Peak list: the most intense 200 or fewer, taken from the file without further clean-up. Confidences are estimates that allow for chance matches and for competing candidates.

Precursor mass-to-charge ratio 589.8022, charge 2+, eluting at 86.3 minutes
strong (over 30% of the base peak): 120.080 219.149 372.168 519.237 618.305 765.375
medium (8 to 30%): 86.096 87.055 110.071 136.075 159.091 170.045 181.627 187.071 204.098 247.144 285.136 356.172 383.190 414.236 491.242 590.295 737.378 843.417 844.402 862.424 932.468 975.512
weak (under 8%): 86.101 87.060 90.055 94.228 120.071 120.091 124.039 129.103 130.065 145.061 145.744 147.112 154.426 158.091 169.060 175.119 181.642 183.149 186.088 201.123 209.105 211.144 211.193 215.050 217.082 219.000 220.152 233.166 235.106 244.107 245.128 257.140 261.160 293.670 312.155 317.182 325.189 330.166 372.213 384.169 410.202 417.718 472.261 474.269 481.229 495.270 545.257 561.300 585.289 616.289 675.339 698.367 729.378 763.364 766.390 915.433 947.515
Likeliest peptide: FVYAHFPINA, 0.99
Mods: none | Theoretical neutral mass: 1177.5920 Da | Share of listed intensity explained: 73% | Cleavages seen: 8 of 9 | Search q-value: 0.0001 | Measured neutral mass: 1177.590 Da | Order not fixed by the main ion series: F1-V2
Fragment assignments: y1 (90.055); y2 (204.098); y3 (317.182); y4 (414.236); y5 (561.300); y6 (698.367); y8 (932.468); b2 (247.144); b3 (410.202); b5 (618.305); b6 (765.375); b6^2 (383.190); b7 (862.424); b8 (975.512); y2-H2O (186.088); y2-NH3 (187.071); y8-NH3 (915.433); a2 (219.149); a6 (737.378); a8 (947.515); internal-PI-CO (183.149); internal-AH (209.105); internal-PI (211.144); internal-YA (235.106); internal-FP (245.128); internal-HF-CO (257.140); internal-HF (285.136); internal-PIN (325.189); internal-AHF (356.172); internal-YAH (372.168); internal-HFPI (495.270); internal-YAHF (519.237); imm. L/I (86.096); imm. N (87.055); imm. H (110.071); imm. F (120.080); imm. Y (136.075); a2 M+1 (220.152)

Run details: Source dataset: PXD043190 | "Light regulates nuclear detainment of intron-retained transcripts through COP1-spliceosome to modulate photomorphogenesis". The sample was prepared from Arabidopsis thaliana. Recorded for this sample: genotype: DCS3 overexpression (HA tag); treatment: immunoprecipitation bait DCS3 (HA tag). Proteins were proteolysed with trypsin. The spectra come from Orbitrap Fusion, and fragmentation was by HCD.